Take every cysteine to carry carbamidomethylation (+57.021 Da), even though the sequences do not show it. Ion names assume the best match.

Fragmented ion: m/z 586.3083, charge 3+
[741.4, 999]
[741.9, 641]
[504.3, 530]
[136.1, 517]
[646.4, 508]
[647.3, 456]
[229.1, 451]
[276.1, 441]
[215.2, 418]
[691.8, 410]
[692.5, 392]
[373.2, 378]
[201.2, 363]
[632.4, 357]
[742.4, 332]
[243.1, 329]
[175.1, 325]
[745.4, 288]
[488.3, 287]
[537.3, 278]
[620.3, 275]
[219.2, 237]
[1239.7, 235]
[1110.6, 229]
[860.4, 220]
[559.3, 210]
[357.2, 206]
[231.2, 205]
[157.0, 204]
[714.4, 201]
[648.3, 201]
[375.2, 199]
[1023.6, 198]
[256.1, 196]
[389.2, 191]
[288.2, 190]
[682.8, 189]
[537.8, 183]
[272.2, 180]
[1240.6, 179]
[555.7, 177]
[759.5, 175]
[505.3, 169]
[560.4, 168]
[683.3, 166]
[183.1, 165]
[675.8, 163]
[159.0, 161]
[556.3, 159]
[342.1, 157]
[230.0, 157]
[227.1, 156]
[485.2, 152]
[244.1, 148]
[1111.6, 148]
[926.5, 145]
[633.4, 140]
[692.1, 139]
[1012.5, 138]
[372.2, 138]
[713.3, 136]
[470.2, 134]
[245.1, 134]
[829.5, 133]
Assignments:
Y immonium: 136.1
y1: 175.1
b2: 276.1
y2: 288.2
y8+++: 342.1
b3-H2O: 357.2
y6++: 373.2
b3: 375.2
y3: 389.2
y4: 504.3
y4 isotope: 505.3
y13+++: 537.3
y9++: 555.7
y10++: 620.3
y5: 632.4
y5 isotope: 633.4
b11-H2O++: 675.8
y11-H2O++: 682.8
y11++: 691.8
y12++: 741.4
y6: 745.4
y7: 860.4
b8: 1012.5
y8: 1023.6
y9: 1110.6
y9 isotope: 1111.6
y10: 1239.7
y10 isotope: 1240.6
Best match: FKVE(me)ESYDLKDTLR
ID confidence: 80%
Lower-ranked matches: FKVEE(me)SYDLKDTLR - 10%
Positional isomers that this scan does not fully resolve.
From protein: Serpin B3 (SERPINB3, P29508)
Precursor neutral mass: 1755.903 Da

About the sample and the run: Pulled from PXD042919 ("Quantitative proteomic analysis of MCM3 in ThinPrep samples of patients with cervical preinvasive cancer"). This sample is of Homo sapiens origin. Conditions of this sample: material: cervical cytology cells (ThinPrep liquid-based sample); method: Orbitrap Fusion, DDA. Proteins were proteolysed with trypsin. The fragment scans are low resolution (about ±0.5 m/z).